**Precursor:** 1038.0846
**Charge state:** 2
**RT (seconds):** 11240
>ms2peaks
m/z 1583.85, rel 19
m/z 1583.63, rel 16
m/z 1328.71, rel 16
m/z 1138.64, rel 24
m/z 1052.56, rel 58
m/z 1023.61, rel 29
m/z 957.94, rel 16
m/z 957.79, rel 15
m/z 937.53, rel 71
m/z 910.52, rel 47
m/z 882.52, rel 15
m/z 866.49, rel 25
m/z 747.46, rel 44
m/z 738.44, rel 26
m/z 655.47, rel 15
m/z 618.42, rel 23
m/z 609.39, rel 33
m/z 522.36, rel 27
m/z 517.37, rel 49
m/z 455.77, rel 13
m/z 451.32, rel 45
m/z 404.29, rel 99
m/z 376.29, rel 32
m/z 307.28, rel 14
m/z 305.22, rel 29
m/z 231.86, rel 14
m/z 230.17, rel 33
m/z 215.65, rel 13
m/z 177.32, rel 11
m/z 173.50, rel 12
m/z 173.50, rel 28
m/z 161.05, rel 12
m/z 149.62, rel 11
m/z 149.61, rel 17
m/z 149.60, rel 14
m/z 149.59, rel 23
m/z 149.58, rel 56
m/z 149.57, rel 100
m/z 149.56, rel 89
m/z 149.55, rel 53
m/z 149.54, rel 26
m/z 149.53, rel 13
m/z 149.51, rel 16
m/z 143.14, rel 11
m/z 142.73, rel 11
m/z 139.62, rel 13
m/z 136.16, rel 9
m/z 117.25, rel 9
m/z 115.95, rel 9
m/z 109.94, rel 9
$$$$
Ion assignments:
- 451.32: y1 +K(tmtpro)
- 522.36: y2 +A
- 609.39: y3 +S
- 738.44: y4 +E
- 866.49: y5 +Q
- 937.53: y6 +A
- 1052.56: y7 +N(deam)
- 1328.71: y9 +YL
- 404.29: b1 +(tmtpro)-V
- 517.37: b2 +I
- 618.42: b3 +T
- 747.46: b4 +E
- 910.52: b5 +Y
- 1023.61: b6 +L
- 1138.64: b7 +N(deam)
- 376.29: a1
- 305.22: cleaved tag
Proposed sequence: (tmtpro)-VITEYLN(deam)AQESAK(tmtpro) (0.99)
Mods: a TMTpro tag on the N-terminus, deamidation on N7 and a TMTpro tag on K13 | Chemical formula: C80[13C]14H153N17[15N]4O30 | Precursor error: +5.0 ppm | Intensity explained: 48% | From protein: Staphylococcal nuclease domain-containing protein 1 (Snd1, Q78PY7) | Location: 874-886 | Observed mass: 2074.155 Da | Order not fixed by the main ion series: none

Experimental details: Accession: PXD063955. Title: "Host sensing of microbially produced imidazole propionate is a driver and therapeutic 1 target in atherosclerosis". Sample from Mus musculus. Cells lysed in 2% SDS/TCEP buffer with protease and phosphatase inhibitors, boiled, clarified; protein digested and analysed by LC-MS/MS on an Orbitrap Fusion, likely isobaric-labelled multiplexes with peptide fractions. The digesting enzyme was trypsin. Precursors were fragmented using HCD; instrument: Orbitrap Fusion.